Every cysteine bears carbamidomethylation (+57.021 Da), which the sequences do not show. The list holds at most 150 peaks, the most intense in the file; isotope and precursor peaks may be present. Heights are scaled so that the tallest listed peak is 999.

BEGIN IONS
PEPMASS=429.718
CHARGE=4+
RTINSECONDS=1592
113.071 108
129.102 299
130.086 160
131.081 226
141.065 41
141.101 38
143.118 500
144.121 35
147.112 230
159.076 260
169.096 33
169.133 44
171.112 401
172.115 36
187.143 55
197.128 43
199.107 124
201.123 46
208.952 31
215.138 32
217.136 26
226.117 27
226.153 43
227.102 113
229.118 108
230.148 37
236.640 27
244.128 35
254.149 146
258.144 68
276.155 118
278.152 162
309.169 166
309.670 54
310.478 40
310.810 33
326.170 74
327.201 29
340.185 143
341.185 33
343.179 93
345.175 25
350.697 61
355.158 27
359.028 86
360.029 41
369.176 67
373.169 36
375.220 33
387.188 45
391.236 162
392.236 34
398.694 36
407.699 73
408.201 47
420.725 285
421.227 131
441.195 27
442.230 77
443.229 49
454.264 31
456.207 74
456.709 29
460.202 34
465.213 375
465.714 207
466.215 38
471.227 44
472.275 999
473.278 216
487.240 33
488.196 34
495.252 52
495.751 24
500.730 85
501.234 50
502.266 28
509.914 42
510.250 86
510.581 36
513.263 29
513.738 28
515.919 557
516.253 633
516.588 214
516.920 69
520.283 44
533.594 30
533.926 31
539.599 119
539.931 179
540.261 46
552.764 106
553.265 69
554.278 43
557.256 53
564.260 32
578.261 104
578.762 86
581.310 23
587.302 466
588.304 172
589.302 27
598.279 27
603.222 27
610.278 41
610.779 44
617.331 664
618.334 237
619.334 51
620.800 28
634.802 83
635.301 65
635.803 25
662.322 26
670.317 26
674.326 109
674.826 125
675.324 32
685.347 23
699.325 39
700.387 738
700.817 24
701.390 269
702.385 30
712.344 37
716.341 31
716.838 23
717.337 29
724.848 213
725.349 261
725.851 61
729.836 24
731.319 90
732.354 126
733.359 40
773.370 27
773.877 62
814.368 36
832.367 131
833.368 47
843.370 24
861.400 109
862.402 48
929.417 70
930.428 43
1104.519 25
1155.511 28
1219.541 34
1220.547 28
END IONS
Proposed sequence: VAPTKDDKEDPELMK
Confidence in the match: near certain
Modified residues: none
Chemical formula: C73H122N18O27S
Calculated monoisotopic mass: 1714.8448 Da
Intensity explained: 47%
Bonds covered: 14 of 14
Protein: Myelin transcription factor 1 (MYT1, Q01538)
Residues: 878-892
Neutral mass: 1714.843 Da
Assigned peaks:
mz,ion
129.102,y1-H2O
130.086,y1-NH3
143.118,a2
144.121,a2 M+1
147.112,y1
171.112,b2
172.115,b2 M+1
278.152,y2
309.169,y5²⁺
309.670,y5²⁺ M+1
327.201,int(PTK)
340.185,int(PEL)
345.175,int(TKD)
355.158,int(DKE-H2O)
373.169,int(DKE)
387.188,y13⁴⁺
391.236,y3
392.236,y3 M+1
442.230,int(PTKD)
443.229,int(PTKD) M+1
460.202,int(TKDD)
471.227,int(PELM)
488.196,int(DDKE)
495.252,y8²⁺
495.751,y8²⁺ M+1
502.266,y4-H2O
515.919,y13³⁺
516.253,y13³⁺ M+1
516.588,y13³⁺ M+2
516.920,y13³⁺ M+3
520.283,y4
539.599,y14³⁺
539.931,y14³⁺ M+1
540.261,y14³⁺ M+2
552.764,y9²⁺
553.265,y9²⁺ M+1
557.256,int(PTKDD)
610.278,y10²⁺
610.779,y10²⁺ M+1
617.331,y5
618.334,y5 M+1
619.334,y5 M+2
674.326,y11²⁺
674.826,y11²⁺ M+1
675.324,y11²⁺ M+2
685.347,int(PTKDDK)
716.341,y12-NH3²⁺
716.838,y12-NH3²⁺ M+1
717.337,y12-NH3²⁺ M+2
724.848,y12²⁺
725.349,y12²⁺ M+1
725.851,y12²⁺ M+2
732.354,y6
733.359,y6 M+1
773.370,y13²⁺
861.400,y7
862.402,y7 M+1
1104.519,y9
1219.541,y10
1220.547,y10 M+1

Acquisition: The origin of the sample is Homo sapiens. The peptides result from digestion with trypsin. Precursor fragmentation: HCD.